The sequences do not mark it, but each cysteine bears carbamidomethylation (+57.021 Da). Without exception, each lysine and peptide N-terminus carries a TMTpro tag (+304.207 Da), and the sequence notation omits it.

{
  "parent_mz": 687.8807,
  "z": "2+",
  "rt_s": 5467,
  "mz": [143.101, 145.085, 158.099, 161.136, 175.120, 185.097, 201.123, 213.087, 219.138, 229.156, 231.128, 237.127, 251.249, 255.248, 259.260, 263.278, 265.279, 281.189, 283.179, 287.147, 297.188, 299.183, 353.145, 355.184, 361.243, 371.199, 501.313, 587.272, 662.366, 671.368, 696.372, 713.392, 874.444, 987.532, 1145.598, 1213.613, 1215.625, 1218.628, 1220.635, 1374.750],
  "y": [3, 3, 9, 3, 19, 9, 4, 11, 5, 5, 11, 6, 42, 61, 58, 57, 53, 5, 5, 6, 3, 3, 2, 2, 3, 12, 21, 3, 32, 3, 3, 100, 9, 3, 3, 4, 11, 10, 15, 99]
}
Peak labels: 175.120 [y1], 371.199 [y3-NH3], 501.313 [y4], 662.366 [b3], 696.372 [y6-NH3], 713.392 [y6], 874.444 [b5], 987.532 [b6], 1374.750 [precursor]
Top hit: LEDPDLNVR, strong
Calculated mass: 1373.7475 Da | Backbone bonds with an ion: 4 of 8 | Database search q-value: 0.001 | Neutral mass: 1373.747 Da | Specificity: one end was not made by the enzyme

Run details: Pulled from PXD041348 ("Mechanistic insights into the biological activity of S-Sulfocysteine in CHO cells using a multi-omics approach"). The specimen is from Cricetulus griseus. Sample details: run type: fraction series; strain: CHO-K1 GS; material: cells; extract: tryptic peptides, high pH reversed-phase fraction; fraction: fraction 1. The peptides result from digestion with trypsin. The spectra were recorded on timsTOF Pro.